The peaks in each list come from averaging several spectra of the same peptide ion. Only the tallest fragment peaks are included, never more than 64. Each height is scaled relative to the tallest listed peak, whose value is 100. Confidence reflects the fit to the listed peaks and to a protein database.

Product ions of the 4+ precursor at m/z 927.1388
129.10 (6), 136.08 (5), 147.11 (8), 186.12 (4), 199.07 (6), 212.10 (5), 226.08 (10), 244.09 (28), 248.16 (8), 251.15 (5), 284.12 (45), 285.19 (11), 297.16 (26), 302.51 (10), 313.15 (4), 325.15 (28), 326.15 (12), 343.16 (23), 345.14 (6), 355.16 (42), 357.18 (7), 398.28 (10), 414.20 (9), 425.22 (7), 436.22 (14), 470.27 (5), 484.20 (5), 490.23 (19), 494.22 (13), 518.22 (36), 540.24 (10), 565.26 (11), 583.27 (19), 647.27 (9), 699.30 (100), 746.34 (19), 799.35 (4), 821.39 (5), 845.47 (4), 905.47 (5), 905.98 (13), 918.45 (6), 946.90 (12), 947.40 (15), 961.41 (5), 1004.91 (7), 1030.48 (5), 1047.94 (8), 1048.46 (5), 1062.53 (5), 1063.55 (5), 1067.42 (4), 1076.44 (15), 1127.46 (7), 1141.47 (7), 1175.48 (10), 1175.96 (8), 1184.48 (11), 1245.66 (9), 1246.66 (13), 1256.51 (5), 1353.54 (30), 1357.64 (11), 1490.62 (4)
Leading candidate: ENVAPNNVDNN[Deamidated]GVN[Deamidated]TGSDGTMLHPDGSSMNNDGMTK - very low / ENVAPNN[Deamidated]VDNN[Deamidated]GVNTGSDGTMLHPDGSSMNNDGMTK - very low / ENVAPNN[Deamidated]VDNNGVN[Deamidated]TGSDGTMLHPDGSSMNNDGMTK - very low / ENVAPN[Deamidated]NVDNN[Deamidated]GVNTGSDGTMLHPDGSSMNNDGMTK - very low
Localization is not certain.
Annotation for the leading candidate: 147.11: y(1) | 248.16: y(2) | 436.22: y(4) | 1141.47: y(11) | 1256.51: y(12) | 1353.54: y(13) | 1490.62: y(14) | 946.90: y(18)^2 | 1047.94: y(20)^2 | 1076.44: y(21)^2 | 1184.48: y(23)^2 | 244.09: b(2) | 343.16: b(3) | 414.20: b(4) | 129.10: y(1)-H2O | 1067.42: y(10)-NH3 | 1175.48: y(23)-H2O^2 | 1175.96: y(23)-NH3^2 | 226.08: b(2)-H2O | 325.15: b(3)-H2O | 494.22: b(5)-NH3 | 821.39: b(8)-NH3 | 326.15: internal PNN | 425.22: internal PNNV | 540.24: internal PNNVD | 947.40: y(18)^2+i | 1048.46: y(20)^2+i

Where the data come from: Biological source: Escherichia coli. The spectra were recorded with HCD fragmentation.